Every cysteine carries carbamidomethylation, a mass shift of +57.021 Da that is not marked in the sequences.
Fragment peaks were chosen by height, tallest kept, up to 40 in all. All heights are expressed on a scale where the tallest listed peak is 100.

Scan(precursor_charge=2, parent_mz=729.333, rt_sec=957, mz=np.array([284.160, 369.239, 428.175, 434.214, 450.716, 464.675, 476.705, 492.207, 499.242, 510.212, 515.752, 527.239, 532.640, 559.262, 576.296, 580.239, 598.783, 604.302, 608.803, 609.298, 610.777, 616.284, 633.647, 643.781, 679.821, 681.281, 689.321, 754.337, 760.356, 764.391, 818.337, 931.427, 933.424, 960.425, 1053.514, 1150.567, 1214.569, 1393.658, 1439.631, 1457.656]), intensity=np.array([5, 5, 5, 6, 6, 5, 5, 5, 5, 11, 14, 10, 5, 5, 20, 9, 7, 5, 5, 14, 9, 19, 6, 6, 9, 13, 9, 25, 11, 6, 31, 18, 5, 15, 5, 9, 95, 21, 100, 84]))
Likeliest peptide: QDPSVLHTEEM[+15.9949]R
Confidence: almost certain, 99%
Also possible: none
PTMs: oxidation on M11
Elemental formula: C59H96N18O23S
Theoretical neutral mass: 1456.6616 Da
Backbone bonds with an ion: 7 of 11
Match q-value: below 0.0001
Protein: Heat shock 70kD protein binding protein (ST13, A7E3S8)
Location: 18-29
Species: Bos taurus
Residues whose order the peaks leave open: Q1-D2, E9-R12
Fragment annotation: 580.239 y4+, 681.281 y5+, 818.337 y6+, 931.427 y7+, 515.752 y8++, 559.262 y9++, 1214.569 y10+, 428.175 b4+, 527.239 b5+, 754.337 y6-CH4SO+, 1150.567 y10-CH4SO+, 598.783 y10-H2O++, 510.212 b5-NH3+, 760.356 b7-NH3+, 1457.656 precursor+, 284.160 internal-PSV

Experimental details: The sample was sourced from Bos taurus. Experimental condition: strain: Holstein (donor dams); material: pooled embryos; setting: developed in vivo; time: 8-12 cell stage. The sample was digested using trypsin. Spectra were acquired on timsTOF Pro.